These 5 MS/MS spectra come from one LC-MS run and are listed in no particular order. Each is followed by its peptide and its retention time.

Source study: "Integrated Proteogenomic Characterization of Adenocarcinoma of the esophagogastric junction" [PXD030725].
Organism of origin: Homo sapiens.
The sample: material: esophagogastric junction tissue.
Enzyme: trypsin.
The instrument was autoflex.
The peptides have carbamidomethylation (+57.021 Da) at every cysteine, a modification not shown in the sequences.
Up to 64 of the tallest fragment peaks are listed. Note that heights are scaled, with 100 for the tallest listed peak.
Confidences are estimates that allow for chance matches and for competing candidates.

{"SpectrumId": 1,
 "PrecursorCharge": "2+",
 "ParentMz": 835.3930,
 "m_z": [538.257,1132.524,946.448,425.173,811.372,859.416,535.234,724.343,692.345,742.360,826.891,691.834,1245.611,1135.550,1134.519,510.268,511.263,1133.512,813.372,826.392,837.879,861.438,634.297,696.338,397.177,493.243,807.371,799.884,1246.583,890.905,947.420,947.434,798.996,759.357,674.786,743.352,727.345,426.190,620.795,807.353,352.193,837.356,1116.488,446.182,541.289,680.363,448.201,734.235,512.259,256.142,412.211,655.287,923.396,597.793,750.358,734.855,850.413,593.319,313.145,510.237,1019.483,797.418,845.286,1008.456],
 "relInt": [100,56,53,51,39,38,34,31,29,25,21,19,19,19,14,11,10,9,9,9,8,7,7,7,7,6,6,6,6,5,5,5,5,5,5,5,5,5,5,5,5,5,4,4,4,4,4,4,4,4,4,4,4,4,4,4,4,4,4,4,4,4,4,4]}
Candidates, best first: {"GETHLWSPQVSEDGK": "firm, 99%"}
Labelled peaks:
b7-H2O²⁺: 397.177
b4: 425.173
y4: 448.201
b9-NH3²⁺: 510.237
a5: 510.268
y5: 535.234
b5: 538.257
y6: 634.297
y12²⁺: 691.834
b6: 724.343
y13²⁺: 742.360
b7: 811.372
p-H2O²⁺: 826.392
p-NH3²⁺: 826.891
y8: 859.416
y9: 946.448
y10: 1132.524
b10: 1135.550
y11: 1245.611
Recorded at 29.9 min

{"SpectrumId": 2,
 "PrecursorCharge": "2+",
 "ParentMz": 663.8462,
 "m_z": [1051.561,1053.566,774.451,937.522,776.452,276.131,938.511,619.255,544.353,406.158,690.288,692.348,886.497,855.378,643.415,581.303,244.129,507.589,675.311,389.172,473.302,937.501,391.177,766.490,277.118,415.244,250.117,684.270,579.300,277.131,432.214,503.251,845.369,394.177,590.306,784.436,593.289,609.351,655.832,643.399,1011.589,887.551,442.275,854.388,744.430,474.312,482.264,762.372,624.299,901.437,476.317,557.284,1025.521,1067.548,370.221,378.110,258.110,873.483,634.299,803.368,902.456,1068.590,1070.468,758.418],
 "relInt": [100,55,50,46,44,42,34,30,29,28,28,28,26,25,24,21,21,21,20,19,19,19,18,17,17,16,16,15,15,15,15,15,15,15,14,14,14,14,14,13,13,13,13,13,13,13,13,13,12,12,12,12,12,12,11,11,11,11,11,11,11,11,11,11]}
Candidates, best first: {"FQNYMVALVNK": "firm, 99%"}
Labelled peaks:
y2-NH3: 244.129
b2: 276.131
internal YMV: 394.177
y4: 473.302
y5: 544.353
y10²⁺: 590.306
y6: 643.415
b5: 684.270
y7: 774.451
b7: 854.388
y8: 937.522
y9: 1051.561
Recorded at 56.1 min

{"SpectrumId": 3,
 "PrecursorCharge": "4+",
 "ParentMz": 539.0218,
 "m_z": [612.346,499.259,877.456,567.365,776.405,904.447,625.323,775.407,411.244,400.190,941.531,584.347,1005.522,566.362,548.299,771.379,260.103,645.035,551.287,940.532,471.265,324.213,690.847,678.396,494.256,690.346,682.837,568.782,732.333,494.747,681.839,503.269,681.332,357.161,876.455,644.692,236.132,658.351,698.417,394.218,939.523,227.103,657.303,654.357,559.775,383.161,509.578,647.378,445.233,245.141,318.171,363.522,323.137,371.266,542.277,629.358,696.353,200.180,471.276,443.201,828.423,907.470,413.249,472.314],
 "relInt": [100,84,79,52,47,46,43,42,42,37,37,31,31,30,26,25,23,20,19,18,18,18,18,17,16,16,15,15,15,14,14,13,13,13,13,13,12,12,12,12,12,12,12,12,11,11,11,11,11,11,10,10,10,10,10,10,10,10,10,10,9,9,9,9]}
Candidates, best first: {"RQDVLYELMQTEVHHVR": "firm, 99%"}
Labelled peaks:
internal MQ: 260.103
b3-NH3: 383.161
y3-NH3: 394.218
b3: 400.190
y3: 411.244
a4: 471.265
y8-H2O²⁺: 494.256
y8-NH3²⁺: 494.747
b4: 499.259
y8²⁺: 503.269
y4: 548.299
y9-H2O²⁺: 559.775
y9²⁺: 568.782
a5: 584.347
b5: 612.346
y10²⁺: 625.323
y5: 647.378
y11-NH3²⁺: 681.332
y11-NH3²⁺ 13C: 681.839
y12²⁺: 771.379
b6: 775.407
y6: 776.405
a7: 876.455
y7: 877.456
b7: 904.447
y8: 1005.522
Recorded at 53.4 min

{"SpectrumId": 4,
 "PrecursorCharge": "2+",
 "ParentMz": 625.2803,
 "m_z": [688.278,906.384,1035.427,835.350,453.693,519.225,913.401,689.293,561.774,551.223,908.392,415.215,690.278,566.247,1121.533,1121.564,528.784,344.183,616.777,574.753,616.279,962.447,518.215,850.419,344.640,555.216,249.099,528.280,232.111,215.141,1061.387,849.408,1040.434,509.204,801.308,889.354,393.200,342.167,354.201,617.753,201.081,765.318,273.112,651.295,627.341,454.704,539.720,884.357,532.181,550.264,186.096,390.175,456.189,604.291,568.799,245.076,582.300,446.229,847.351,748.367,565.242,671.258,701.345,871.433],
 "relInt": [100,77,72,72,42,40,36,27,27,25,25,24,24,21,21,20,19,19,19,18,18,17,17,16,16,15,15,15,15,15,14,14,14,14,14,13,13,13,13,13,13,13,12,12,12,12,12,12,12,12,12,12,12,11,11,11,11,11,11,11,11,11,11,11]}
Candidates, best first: {"TLEAFHDTCR": "firm, 99%"}
Labelled peaks:
b2: 215.141
b3: 344.183
y5²⁺: 344.640
b4: 415.215
y7²⁺: 453.693
y8-H2O²⁺: 509.204
y8²⁺: 518.215
y4: 551.223
y9-NH3²⁺: 566.247
y9²⁺: 574.753
p-H2O²⁺: 616.279
p-NH3²⁺: 616.777
y5-NH3: 671.258
y5: 688.278
y6: 835.350
y7-NH3: 889.354
y7: 906.384
y8: 1035.427
Recorded at 17.1 min

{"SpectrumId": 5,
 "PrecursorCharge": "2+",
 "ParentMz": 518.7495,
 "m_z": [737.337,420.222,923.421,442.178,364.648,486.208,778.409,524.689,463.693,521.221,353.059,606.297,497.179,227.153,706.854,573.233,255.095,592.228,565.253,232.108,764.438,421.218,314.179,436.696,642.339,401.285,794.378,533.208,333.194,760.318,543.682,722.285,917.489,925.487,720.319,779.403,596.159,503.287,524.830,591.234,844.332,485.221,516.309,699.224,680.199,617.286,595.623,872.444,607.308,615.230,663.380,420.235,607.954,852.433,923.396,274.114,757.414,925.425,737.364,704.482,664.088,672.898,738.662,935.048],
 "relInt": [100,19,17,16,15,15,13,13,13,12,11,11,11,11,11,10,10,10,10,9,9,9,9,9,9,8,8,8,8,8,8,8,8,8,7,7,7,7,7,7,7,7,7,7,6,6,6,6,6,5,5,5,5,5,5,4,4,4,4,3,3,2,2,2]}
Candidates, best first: {"LWMWSWK": "firm, 98%"}
Labelled peaks:
y2: 333.194
y3: 420.222
internal WMWS: 591.234
y4: 606.297
b4: 617.286
y5-NH3: 720.319
y5: 737.337
y6: 923.421
Recorded at 75.1 min